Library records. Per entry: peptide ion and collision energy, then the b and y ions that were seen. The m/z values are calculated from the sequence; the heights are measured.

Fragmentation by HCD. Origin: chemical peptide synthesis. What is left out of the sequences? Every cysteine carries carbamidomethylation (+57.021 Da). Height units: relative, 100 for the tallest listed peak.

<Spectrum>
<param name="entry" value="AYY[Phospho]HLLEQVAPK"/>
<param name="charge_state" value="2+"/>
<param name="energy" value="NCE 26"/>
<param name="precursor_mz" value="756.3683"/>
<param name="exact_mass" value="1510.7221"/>
<MZ>147.113 235.108 244.166 315.203 414.271 478.137 517.803 542.330 549.736 599.271 615.196 634.789 639.318 671.372 720.850 728.280 784.456 841.364 897.540 970.407 1034.599 1098.466 1197.534 1268.571 1277.629</MZ>
<intensity>6 6 100 37 6 20 6 16 8 7 16 3 37 22 14 31 29 22 20 21 20 15 34 70 4</intensity>
<ion>"y1" "b2" "y2" "y3" "y4" "b3" "y9^2" "y5" "b8^2" "b9^2" "b4" "b10^2" "y10^2" "y6" "y11^2" "b5" "y7" "b6" "y8" "b7" "y9" "b8" "b9" "b10" "y10"</ion>
</Spectrum>

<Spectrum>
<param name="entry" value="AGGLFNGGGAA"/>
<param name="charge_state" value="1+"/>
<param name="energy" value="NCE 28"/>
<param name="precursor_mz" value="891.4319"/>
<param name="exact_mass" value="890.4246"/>
<MZ>161.092 186.087 275.135 299.171 332.156 446.199 560.283 593.268 617.304 674.326 706.352 731.347 763.373 802.384 820.395</MZ>
<intensity>9 11 9 61 19 100 56 81 38 26 10 23 10 53 11</intensity>
<ion>"y2" "b3" "y4" "b4" "y5" "y6" "b6" "y7" "b7" "b8" "y8" "b9" "y9" "b10" "y10"</ion>
</Spectrum>

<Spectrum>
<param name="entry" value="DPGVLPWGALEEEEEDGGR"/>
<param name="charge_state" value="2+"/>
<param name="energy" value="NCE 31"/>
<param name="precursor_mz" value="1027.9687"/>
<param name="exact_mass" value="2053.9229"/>
<MZ>175.119 213.087 270.108 289.162 369.177 404.189 482.261 533.231 579.314 662.274 738.815 787.342 791.317 843.884 920.359 1049.402 1162.486 1233.523 1290.544 1476.624 1573.677 1686.761</MZ>
<intensity>2 10 35 18 36 3 30 3 2 4 3 23 5 9 8 9 12 8 25 10 100 16</intensity>
<ion>"y1" "b2" "b3" "y3" "b4" "y4" "b5" "y5" "b6" "y6" "y13^2" "y14^2" "y7" "y15^2" "y8" "y9" "y10" "y11" "y12" "y13" "y14" "y15"</ion>
</Spectrum>

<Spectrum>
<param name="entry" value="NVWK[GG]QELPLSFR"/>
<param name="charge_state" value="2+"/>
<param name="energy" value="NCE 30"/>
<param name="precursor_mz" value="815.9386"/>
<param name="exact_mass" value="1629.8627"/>
<MZ>175.119 214.119 322.187 400.198 409.219 522.303 616.343 619.356 642.336 709.383 732.440 758.917 770.394 861.483 899.437 989.541 1012.521 1231.679 1417.759</MZ>
<intensity>8 21 6 14 15 3 17 94 10 59 31 16 5 43 7 100 9 44 25</intensity>
<ion>"y1" "b2" "y2" "b3" "y3" "y4" "y9^2" "y5" "b4" "y10^2" "y6" "y11^2" "b5" "y7" "b6" "y8" "b7" "y9" "y10"</ion>
</Spectrum>

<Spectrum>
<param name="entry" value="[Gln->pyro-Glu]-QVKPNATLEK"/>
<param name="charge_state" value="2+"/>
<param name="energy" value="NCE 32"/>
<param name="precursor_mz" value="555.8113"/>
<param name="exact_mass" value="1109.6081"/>
<MZ>147.113 211.108 276.155 339.203 361.695 386.714 389.239 436.255 450.761 490.287 500.295 550.298 561.324 621.336 675.367 722.383 772.420 835.467 900.515 964.510</MZ>
<intensity>43 1 23 7 2 7 12 4 18 12 1 4 7 9 8 11 100 13 2 14</intensity>
<ion>"y1" "b2" "y2" "b3" "b7^2" "y7^2" "y3" "b4" "y8^2" "y4" "y9^2" "b5" "y5" "b6" "y6" "b7" "y7" "b8" "y8" "b9"</ion>
</Spectrum>

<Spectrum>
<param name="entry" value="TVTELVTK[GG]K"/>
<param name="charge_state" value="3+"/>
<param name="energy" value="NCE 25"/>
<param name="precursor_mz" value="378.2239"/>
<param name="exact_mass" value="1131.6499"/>
<MZ>147.113 201.123 245.653 295.187 302.171 351.729 389.251 431.214 466.774 490.298 516.308 544.298 589.367 702.451 831.493 932.541</MZ>
<intensity>9 41 3 2 6 4 19 20 6 100 7 10 51 70 7 2</intensity>
<ion>"y1" "b2" "y3^2" "y4^2" "b3" "y5^2" "y2" "b4" "y7^2" "y3" "y8^2" "b5" "y4" "y5" "y6" "y7"</ion>
</Spectrum>

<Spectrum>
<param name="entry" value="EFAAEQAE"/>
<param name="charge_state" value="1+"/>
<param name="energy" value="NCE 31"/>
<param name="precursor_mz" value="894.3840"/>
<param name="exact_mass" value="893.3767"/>
<MZ>148.060 219.098 277.118 347.156 348.155 419.193 547.236 548.235 676.294 747.331</MZ>
<intensity>55 28 43 38 100 55 27 42 27 40</intensity>
<ion>"y1" "y2" "b2" "y3" "b3" "b4" "y5" "b5" "b6" "b7"</ion>
</Spectrum>

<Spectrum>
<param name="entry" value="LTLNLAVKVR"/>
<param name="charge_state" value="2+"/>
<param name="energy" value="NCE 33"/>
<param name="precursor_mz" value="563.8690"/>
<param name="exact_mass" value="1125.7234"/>
<MZ>175.119 215.139 274.187 286.698 328.223 343.240 400.261 402.282 442.266 456.803 501.351 507.327 555.350 572.388 626.387 685.472 799.515 912.599 952.619 1013.647</MZ>
<intensity>19 51 10 2 2 8 28 23 18 59 35 49 22 100 2 45 78 53 1 11</intensity>
<ion>"y1" "b2" "y2" "y5^2" "b3" "y6^2" "y7^2" "y3" "b4" "y8^2" "y4" "y9^2" "b5" "y5" "b6" "y6" "y7" "y8" "b9" "y9"</ion>
</Spectrum>

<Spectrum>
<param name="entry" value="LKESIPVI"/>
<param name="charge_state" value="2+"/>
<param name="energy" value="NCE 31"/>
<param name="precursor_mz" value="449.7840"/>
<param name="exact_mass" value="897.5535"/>
<MZ>132.102 231.170 242.186 328.223 334.703 371.229 458.261 571.345 668.398 767.466</MZ>
<intensity>100 15 16 28 10 13 19 43 14 20</intensity>
<ion>"y1" "y2" "b2" "y3" "b6^2" "b3" "b4" "b5" "b6" "b7"</ion>
</Spectrum>

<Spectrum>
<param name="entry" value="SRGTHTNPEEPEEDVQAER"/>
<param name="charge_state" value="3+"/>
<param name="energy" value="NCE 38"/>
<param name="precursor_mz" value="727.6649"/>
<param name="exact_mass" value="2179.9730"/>
<MZ>175.119 244.140 270.138 304.162 320.662 375.199 377.683 402.210 426.210 490.731 503.257 536.749 539.268 555.252 602.326 640.316 714.318 717.353 754.359 846.395 975.438 980.454 1072.491 1109.497 1201.533 1330.576 1427.629</MZ>
<intensity>20 2 16 4 14 8 47 6 16 12 11 8 17 3 47 8 2 20 51 30 22 10 100 13 18 4 14</intensity>
<ion>"y1" "b2" "b5^2" "y2" "b6^2" "y3" "b7^2" "b4" "b8^2" "b9^2" "y4" "y9^2" "b5" "b10^2" "y5" "b6" "y12^2" "y6" "b7" "y7" "y8" "b9" "y9" "b10" "y10" "y11" "y12"</ion>
</Spectrum>